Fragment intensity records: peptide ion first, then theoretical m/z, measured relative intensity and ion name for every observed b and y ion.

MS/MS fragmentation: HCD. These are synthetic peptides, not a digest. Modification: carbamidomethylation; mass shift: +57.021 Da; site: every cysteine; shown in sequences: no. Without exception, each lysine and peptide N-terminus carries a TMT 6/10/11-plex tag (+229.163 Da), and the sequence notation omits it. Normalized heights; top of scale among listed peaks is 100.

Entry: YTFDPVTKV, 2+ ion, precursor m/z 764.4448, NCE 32
393.234 | 19 <b1>
475.344 | 7 <y2>
494.281 | 12 <b2>
576.392 | 12 <y3>
641.350 | 7 <b3>
675.460 | 1 <y4>
705.905 | 17 <b8++>
756.377 | 100 <b4>
772.513 | 95 <y5>
887.540 | 8 <y6>
952.498 | 5 <b6>
1034.608 | 6 <y7>
1053.545 | 2 <b7>
1135.656 | 12 <y8>

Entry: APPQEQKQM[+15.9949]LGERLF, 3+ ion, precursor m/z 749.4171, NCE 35
166.086 | 3 <y1>
279.170 | 3 <y2>
301.207 | 100 <b1>
398.260 | 9 <b2>
435.271 | 12 <y3>
564.314 | 2 <y4>
619.369 | 12 <b7++>
621.336 | 8 <y5>
623.371 | 5 <b4>
683.398 | 13 <b8++>
683.889 | 8 <y9++>
734.420 | 7 <y6>
747.919 | 3 <y10++>
752.414 | 7 <b5>
756.916 | 3 <b9++>
813.458 | 2 <b10++>
880.473 | 2 <b6>
881.455 | 2 <y7>
906.490 | 4 <b12++>
924.996 | 3 <y13++>
973.522 | 13 <y14++>
1009.514 | 2 <y8>

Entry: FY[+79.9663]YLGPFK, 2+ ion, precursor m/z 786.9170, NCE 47
376.276 | 66 <y1>
377.239 | 100 <b1>
523.344 | 12 <y2>
620.268 | 68 <b2>
620.397 | 30 <y3>
677.418 | 48 <y4>
783.332 | 32 <b3>
790.502 | 8 <y5>
896.416 | 8 <b4>
953.437 | 7 <b5>

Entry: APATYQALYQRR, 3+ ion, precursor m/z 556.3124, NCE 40
166.114 | 1 <y2++>
175.119 | 71 <y1>
301.207 | 71 <b1>
311.675 | 4 <y4++>
331.220 | 4 <y2>
368.217 | 5 <y5++>
398.260 | 6 <b2>
403.735 | 6 <y6++>
459.279 | 4 <y3>
467.764 | 4 <y7++>
469.297 | 55 <b3>
549.296 | 6 <y8++>
570.345 | 100 <b4>
599.820 | 5 <y9++>
622.342 | 9 <y4>
635.339 | 5 <y10++>
683.865 | 50 <y11++>
733.408 | 30 <b5>
735.426 | 8 <y5>
746.909 | 5 <b11++>
806.463 | 9 <y6>
861.467 | 11 <b6>
932.504 | 9 <b7>
934.522 | 6 <y7>
1045.588 | 3 <b8>
1097.585 | 4 <y8>
1198.633 | 2 <y9>
1269.670 | 2 <y10>
1336.710 | 1 <b10>

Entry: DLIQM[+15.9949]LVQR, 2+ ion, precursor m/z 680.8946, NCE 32
175.119 | 73 <y1>
303.178 | 9 <y2>
345.197 | 100 <b1>
458.281 | 45 <b2>
515.330 | 9 <y4>
571.365 | 45 <b3>
699.424 | 36 <b4>
790.424 | 18 <y6>
846.459 | 27 <b5>
903.508 | 9 <y7>
959.543 | 27 <b6>
1016.592 | 27 <y8>
1058.612 | 18 <b7>
1186.670 | 9 <b8>

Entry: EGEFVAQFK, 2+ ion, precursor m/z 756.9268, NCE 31
359.213 | 56 <b1>
376.276 | 57 <y1>
416.234 | 13 <b2>
523.344 | 60 <y2>
545.277 | 72 <b3>
651.403 | 45 <y3>
692.345 | 57 <b4>
722.440 | 100 <y4>
791.414 | 77 <b5>
821.508 | 41 <y5>
862.451 | 45 <b6>
968.577 | 47 <y6>
990.509 | 50 <b7>
1097.619 | 9 <y7>
1137.578 | 31 <b8>
1154.641 | 49 <y8>

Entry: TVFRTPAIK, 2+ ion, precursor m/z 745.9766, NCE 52
331.218 | 100 <b1>
367.232 | 2 <b4++>
376.276 | 28 <y1>
430.286 | 59 <b2>
489.360 | 7 <y2>
560.397 | 4 <y3>
577.355 | 20 <b3>
657.450 | 9 <y4>
733.456 | 6 <b4>
758.497 | 2 <y5>
931.556 | 2 <b6>
1002.593 | 2 <b7>

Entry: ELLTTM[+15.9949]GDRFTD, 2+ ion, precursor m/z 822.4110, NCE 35
235.092 | 16 <y2>
359.213 | 100 <b1>
382.161 | 5 <y3>
472.297 | 82 <b2>
538.262 | 83 <y4>
585.381 | 74 <b3>
631.834 | 18 <b9++>
653.289 | 6 <y5>
686.429 | 43 <b4>
705.368 | 5 <b10++>
710.310 | 10 <y6>
755.892 | 20 <b11++>
787.476 | 26 <b5>
934.512 | 5 <b6>
958.393 | 6 <y8>
1059.441 | 6 <y9>
1106.560 | 8 <b8>
1172.525 | 6 <y10>
1262.661 | 3 <b9>
1285.609 | 6 <y11>

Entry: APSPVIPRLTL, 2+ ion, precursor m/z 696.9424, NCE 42
132.102 | 2 <y1>
233.150 | 6 <y2>
301.207 | 100 <b1>
398.260 | 6 <b2>
454.800 | 2 <y8++>
485.292 | 27 <b3>
502.335 | 2 <y4>
524.329 | 11 <b8++>
580.871 | 2 <b9++>
599.388 | 29 <y5>
631.395 | 2 <b10++>
681.413 | 40 <b5>
712.472 | 8 <y6>
794.497 | 17 <b6>
811.540 | 3 <y7>
891.550 | 2 <b7>
908.593 | 14 <y8>
995.625 | 6 <y9>
1092.678 | 44 <y10>

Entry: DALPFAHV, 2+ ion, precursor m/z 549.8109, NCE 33
255.145 | 86 <y2>
326.182 | 15 <y3>
345.197 | 5 <b1>
416.234 | 14 <b2>
473.251 | 1 <y4>
491.271 | 33 <b7++>
529.318 | 83 <b3>
570.303 | 9 <y5>
626.371 | 7 <b4>
754.425 | 1 <y7>
773.440 | 48 <b5>
844.477 | 100 <b6>

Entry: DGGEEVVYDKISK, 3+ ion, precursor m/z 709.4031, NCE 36
345.197 | 28 <b1>
376.276 | 17 <y1>
402.219 | 5 <b2>
459.240 | 7 <b3>
463.308 | 36 <y2>
467.328 | 100 <y4++>
524.842 | 8 <y5++>
576.392 | 18 <y3>
588.283 | 15 <b4>
606.374 | 13 <y6++>
655.908 | 9 <y7++>
705.442 | 8 <y8++>
717.325 | 34 <b5>
769.963 | 4 <y9++>
775.909 | 14 <b10++>
816.394 | 28 <b6>
834.485 | 2 <y10++>
862.995 | 3 <y11++>
875.967 | 3 <b12++>
891.506 | 10 <y12++>
915.462 | 18 <b7>
933.650 | 5 <y4>
1048.677 | 4 <y5>
1078.525 | 3 <b8>
1193.552 | 18 <b9>
1211.740 | 4 <y6>

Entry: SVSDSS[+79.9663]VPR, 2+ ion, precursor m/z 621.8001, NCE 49
175.119 | 79 <y1>
272.172 | 68 <y2>
317.202 | 57 <b1>
371.240 | 8 <y3>
416.271 | 37 <b2>
503.303 | 28 <b3>
618.330 | 100 <b4>
705.362 | 5 <b5>

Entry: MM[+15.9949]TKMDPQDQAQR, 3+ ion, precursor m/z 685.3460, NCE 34
175.119 | 16 <y1>
361.211 | 5 <b1>
502.273 | 34 <y4>
549.300 | 3 <b5++>
606.813 | 92 <b6++>
617.300 | 3 <y5>
719.369 | 3 <b8++>
723.372 | 11 <y10++>
776.882 | 11 <b9++>
840.912 | 3 <b10++>
842.411 | 100 <y7>

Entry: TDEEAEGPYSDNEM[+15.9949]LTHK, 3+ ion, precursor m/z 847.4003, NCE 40
257.171 | 30 <y2++>
307.695 | 11 <y3++>
331.218 | 10 <b1>
364.237 | 2 <y4++>
376.276 | 94 <y1>
446.245 | 52 <b2>
513.335 | 72 <y2>
575.287 | 32 <b3>
614.382 | 47 <y3>
704.330 | 80 <b4>
727.466 | 19 <y4>
775.367 | 64 <b5>
904.410 | 68 <b6>
961.431 | 100 <b7>
1058.484 | 4 <b8>
1221.547 | 9 <b9>
1308.579 | 3 <b10>
1423.606 | 9 <b11>